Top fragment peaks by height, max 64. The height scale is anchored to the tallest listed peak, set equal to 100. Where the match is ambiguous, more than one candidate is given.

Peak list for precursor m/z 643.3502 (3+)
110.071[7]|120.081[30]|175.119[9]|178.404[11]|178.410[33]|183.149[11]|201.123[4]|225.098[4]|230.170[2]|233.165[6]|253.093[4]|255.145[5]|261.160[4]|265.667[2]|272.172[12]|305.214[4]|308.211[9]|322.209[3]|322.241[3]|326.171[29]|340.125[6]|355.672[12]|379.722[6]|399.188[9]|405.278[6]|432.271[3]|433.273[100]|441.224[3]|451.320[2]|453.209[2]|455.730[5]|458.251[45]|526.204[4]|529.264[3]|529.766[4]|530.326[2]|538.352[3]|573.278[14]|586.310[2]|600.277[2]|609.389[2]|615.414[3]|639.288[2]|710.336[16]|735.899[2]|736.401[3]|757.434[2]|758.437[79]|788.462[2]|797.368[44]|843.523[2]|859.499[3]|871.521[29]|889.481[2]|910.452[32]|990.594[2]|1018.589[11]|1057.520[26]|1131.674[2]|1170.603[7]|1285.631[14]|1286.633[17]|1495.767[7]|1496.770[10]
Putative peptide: [+304.2071]-QPIDIFLSHDWPR [high]
Elemental formula: C84[13C]7H135N21[15N]2O23
Calculated monoisotopic mass: 1927.0277 Da
Mass error: +0.6 ppm
Backbone bonds with an ion: 12 of 12
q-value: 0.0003
From protein: Lariat debranching enzyme (DBR1, Q9UK59)
Protein positions: 166-178
Species: Homo sapiens
Fragment matches: imm(H) (110.071); imm(F) (120.081); y_1+ (175.119); int LS (201.123); int SH (225.098); int IF-CO (233.165); int HD (253.093); y_2-NH3+ (255.145); int IF (261.160); y_2+ (272.172); intact tag (305.214); int PID (326.171); int SHD (340.125); y_5++ (355.672); y_6++ (399.188); a_1+ (405.278); b_1+ (433.273); y_3-NH3+ (441.224); int LSHD (453.209); y_7++ (455.730); y_3+ (458.251); int SHDW (526.204); y_8++ (529.264); y_8++ isotope (529.766); b_2+ (530.326); y_4+ (573.278); a_3+ (615.414); y_5+ (710.336); b_10++ (735.899); b_10++ isotope (736.401); b_4+ (758.437); y_6+ (797.368); a_5+ (843.523); b_5+ (871.521); y_7+ (910.452); a_6+ (990.594); b_6+ (1018.589); y_8+ (1057.520); b_7+ (1131.674); y_9+ (1170.603); y_10+ (1285.631); y_10+ isotope (1286.633); y_12+ (1495.767); y_12+ isotope (1496.770)

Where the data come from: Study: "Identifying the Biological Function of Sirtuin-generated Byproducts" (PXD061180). The sample was sourced from Homo sapiens. The sample: strain: HCT116; material: cell lysate; extract: soluble fraction after 48-58 °C heat gradient; multiplexed treatments: water control, O-acetyl-ADP-ribose, ADP-ribose, nicotinamide, NAD, AMP (1 mM each). Proteolysis was carried out with trypsin. MS/MS on Orbitrap Fusion Lumos, fragmentation by HCD.